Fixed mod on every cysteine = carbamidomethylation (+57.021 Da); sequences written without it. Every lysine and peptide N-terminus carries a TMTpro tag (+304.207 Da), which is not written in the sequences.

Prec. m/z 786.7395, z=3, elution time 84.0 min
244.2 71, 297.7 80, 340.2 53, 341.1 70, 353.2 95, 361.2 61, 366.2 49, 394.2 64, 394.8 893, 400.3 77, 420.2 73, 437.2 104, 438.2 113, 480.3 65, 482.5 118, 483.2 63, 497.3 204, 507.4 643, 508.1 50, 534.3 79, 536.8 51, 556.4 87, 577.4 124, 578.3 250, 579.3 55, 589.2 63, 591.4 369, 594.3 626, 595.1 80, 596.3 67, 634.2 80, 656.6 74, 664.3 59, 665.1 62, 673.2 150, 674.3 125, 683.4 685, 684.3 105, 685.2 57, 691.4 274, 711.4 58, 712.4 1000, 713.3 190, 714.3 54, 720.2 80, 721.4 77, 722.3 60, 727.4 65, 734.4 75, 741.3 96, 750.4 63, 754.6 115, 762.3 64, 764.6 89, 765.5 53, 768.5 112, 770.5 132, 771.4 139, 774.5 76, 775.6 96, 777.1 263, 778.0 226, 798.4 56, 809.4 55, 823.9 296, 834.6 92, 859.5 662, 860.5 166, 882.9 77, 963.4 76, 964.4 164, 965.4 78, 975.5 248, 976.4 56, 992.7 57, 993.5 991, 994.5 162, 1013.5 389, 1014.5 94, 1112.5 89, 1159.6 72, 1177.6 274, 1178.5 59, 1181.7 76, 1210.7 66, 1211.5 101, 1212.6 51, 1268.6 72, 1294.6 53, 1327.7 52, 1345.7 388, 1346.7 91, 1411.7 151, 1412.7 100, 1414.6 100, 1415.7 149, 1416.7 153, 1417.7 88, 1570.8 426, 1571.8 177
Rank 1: DYEPPSPSPAPGAPPPPPQR - almost certain
Elemental formula: C101[13C]7H161N25[15N]2O32
Calculated mass: 2357.1977 Da
Share of listed intensity explained: 70%
Backbone bonds with an ion: 13 of 19
Source protein: Afadin (AFDN, P55196)
Neutral mass: 2357.197 Da
Order not shown by the fragments: Y2-E3, P5-S6, P9-A10, P11-G12, P18-R20
Marked peaks: 297.7 = y5++ | 394.8 = y7++ | 400.3 = y3 | 420.2 = b1 | 480.3 = y4-NH3 | 497.3 = y4 | 507.4 = y10++ | 577.4 = y5-NH3 | 591.4 = y12++ | 594.3 = y5 | 595.1 = y5 iso1 | 664.3 = b10-H2O++ | 673.2 = b10++ | 683.4 = y14++ | 691.4 = y6 | 712.4 = b3 | 713.3 = b3 iso1 | 741.3 = b12-H2O++ | 750.4 = b12++ | 770.5 = y7-H2O | 771.4 = y7-NH3 | 775.6 = y16++ | 777.1 = b13-H2O++ | 809.4 = b4 | 823.9 = y17++ | 834.6 = b14++ | 859.5 = y8 | 860.5 = y8 iso1 | 882.9 = b15++ | 975.5 = b6-H2O | 976.4 = b6-H2O iso1 | 993.5 = b6 | 994.5 = b6 iso1 | 1013.5 = y10 | 1014.5 = y10 iso1 | 1159.6 = b8-H2O | 1177.6 = b8 | 1178.5 = b8 iso1 | 1181.7 = y12 | 1268.6 = y13 | 1327.7 = b10-H2O | 1345.7 = b10 | 1346.7 = b10 iso1 | 1570.8 = b13 | 1571.8 = b13 iso1

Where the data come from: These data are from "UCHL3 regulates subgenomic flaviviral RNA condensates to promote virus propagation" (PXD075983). Biological source: Homo sapiens. Digestion enzyme: trypsin. Setup: Q Exactive HF, CID. Expect fragment mass errors of up to 0.5 m/z.